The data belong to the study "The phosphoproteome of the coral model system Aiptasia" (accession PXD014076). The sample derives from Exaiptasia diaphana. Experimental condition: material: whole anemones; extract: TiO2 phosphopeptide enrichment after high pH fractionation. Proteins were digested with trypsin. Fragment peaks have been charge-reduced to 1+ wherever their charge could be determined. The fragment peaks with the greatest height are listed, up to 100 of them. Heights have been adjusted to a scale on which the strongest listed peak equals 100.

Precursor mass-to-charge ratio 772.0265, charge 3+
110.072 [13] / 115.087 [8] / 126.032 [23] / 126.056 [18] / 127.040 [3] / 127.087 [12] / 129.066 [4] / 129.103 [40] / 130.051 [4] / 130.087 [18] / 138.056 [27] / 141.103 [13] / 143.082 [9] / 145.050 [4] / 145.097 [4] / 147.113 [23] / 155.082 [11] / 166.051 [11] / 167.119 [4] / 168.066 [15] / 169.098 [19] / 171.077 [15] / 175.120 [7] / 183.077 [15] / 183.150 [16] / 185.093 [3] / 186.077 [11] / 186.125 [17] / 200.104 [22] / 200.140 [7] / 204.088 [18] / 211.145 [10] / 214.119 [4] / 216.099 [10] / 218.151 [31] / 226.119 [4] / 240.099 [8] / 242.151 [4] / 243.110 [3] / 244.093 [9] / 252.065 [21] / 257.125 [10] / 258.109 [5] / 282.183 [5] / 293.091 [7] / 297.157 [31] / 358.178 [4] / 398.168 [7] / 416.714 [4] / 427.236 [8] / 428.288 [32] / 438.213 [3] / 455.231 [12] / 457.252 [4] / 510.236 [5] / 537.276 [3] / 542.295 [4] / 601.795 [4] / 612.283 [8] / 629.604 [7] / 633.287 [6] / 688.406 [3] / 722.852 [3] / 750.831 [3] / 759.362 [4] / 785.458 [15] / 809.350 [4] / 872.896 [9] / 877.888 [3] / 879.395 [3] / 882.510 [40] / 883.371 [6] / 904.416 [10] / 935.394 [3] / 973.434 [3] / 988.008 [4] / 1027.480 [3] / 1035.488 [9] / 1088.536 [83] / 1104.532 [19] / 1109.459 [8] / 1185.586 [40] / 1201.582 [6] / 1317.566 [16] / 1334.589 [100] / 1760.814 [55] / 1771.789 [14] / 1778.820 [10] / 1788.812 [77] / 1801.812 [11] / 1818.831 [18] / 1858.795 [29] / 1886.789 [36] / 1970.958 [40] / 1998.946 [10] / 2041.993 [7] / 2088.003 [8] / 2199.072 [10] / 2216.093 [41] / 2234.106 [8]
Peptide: NEGSDSRHPERS(+79.97)PPPYPLAK
Confidence: very high
Alternative assignments: none close
PTMs: phosphorylation on S12
Chemical formula: C96H149N30O35P
Precursor mass error: +1.6 ppm
Matched intensity: 38%
Bond coverage: 10 of 19
Source protein: Uncharacterized protein (A0A913YBI3)
Measured neutral mass: 2313.058 Da
Stretches of unproven order: N1-E2, G3-H8, P9-E10, P15-Y16, P17-L18
Marked peaks:
m/z 110.072: imm H
m/z 129.103: y1-H2O+
m/z 130.087: y1-NH3+
m/z 147.113: y1+
m/z 200.140: y2-H2O+
m/z 216.099: a2+
m/z 218.151: y2+
m/z 244.093: b2+
m/z 282.183: int PLA
m/z 358.178: int PPY
m/z 428.288: y4+
m/z 455.231: int PPPY
m/z 542.295: int PYPLA
m/z 633.287: b11++
m/z 688.406: y6+
m/z 785.458: y7+
m/z 882.510: y8+
m/z 883.371: b8+
m/z 935.394: b16-NH3++
m/z 1027.480: y18-NH3++
m/z 1035.488: b19-H3PO4++
m/z 1109.459: b10+
m/z 1334.589: b12-H3PO4+
m/z 1788.812: b16-H3PO4+
m/z 1858.795: a16+
m/z 1886.789: b16+
m/z 1998.946: b18-H3PO4+